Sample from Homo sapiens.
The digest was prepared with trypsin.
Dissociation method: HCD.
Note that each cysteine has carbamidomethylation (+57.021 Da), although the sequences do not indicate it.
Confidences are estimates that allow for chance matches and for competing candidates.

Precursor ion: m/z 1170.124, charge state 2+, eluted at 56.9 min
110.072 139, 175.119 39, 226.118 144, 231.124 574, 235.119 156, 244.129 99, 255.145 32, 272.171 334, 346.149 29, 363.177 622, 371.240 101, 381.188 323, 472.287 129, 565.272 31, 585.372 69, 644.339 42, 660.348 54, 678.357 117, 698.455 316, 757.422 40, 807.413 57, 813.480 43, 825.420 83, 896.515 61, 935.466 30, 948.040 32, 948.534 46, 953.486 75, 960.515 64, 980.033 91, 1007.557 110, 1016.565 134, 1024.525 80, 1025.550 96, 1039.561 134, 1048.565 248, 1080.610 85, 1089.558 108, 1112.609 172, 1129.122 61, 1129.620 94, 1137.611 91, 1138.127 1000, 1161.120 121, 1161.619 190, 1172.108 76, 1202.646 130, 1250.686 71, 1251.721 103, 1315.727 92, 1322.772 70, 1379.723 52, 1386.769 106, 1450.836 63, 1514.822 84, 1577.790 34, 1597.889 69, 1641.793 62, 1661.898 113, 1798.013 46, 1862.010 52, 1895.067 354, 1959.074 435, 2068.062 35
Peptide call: DKHPSLFQALLEM(ox)DLLTVPR
Confidence in the match: secure
Runners-up: n/a
Formula: C105H171N27O31S; Theoretical neutral mass: 2338.2355 Da; Share of listed intensity explained: 86%; Protein: Protein sel-1 homolog 3 (SEL1L3, Q68CR1); Location: 505-524; Protein's organism: Homo sapiens; Precursor neutral mass: 2338.233 Da; Order taken from the database: none
Fragment assignments:
110.072 139 <immonium H>, 175.119 39 <y1>, 226.118 144 <b2-H2O>, 231.124 574 <n/a>, 235.119 156 <int. HP>, 244.129 99 <b2>, 255.145 32 <y2-NH3>, 272.171 334 <y2>, 346.149 29 <n/a>, 363.177 622 <b3-H2O>, 371.240 101 <y3>, 381.188 323 <b3>, 472.287 129 <y4>, 565.272 31 <b5>, 585.372 69 <y5>, 644.339 42 <int. PSLFQA>, 660.348 54 <b6-H2O>, 678.357 117 <b6>, 698.455 316 <y6>, 757.422 40 <n/a>, 807.413 57 <b7-H2O>, 813.480 43 <y7>, 825.420 83 <b7>, 896.515 61 <y8-CH4SO>, 935.466 30 <b8-H2O>, 948.040 32 <y17-CH4SO²⁺>, 948.534 46 <y17-CH4SO²⁺+i>, 953.486 75 <b8>, 960.515 64 <y8>, 980.033 91 <y17²⁺>, 1007.557 110 <n/a>, 1016.565 134 <y18-CH4SO²⁺>, 1024.525 80 <b9>, 1025.550 96 <n/a>, 1039.561 134 <y18-H2O²⁺>, 1048.565 248 <y18²⁺>, 1080.610 85 <y19-CH4SO²⁺>, 1089.558 108 <y9>, 1112.609 172 <y19²⁺>, 1129.122 61 <n/a>, 1129.620 94 <n/a>, 1137.611 91 <b10>, 1138.127 1000 <precursor-CH4SO²⁺>, 1161.120 121 <precursor-H2O²⁺>, 1161.619 190 <precursor-NH3²⁺>, 1172.108 76 <n/a>, 1202.646 130 <y10>, 1250.686 71 <b11>, 1251.721 103 <n/a>, 1315.727 92 <y11>, 1322.772 70 <y12-CH4SO>, 1379.723 52 <b12>, 1386.769 106 <y12>, 1450.836 63 <n/a>, 1514.822 84 <y13>, 1577.790 34 <b14-CH4SO>, 1597.889 69 <y14-CH4SO>, 1641.793 62 <b14>, 1661.898 113 <y14>, 1798.013 46 <y16-CH4SO>, 1862.010 52 <y16>, 1895.067 354 <y17-CH4SO>, 1959.074 435 <y17>, 2068.062 35 <b18>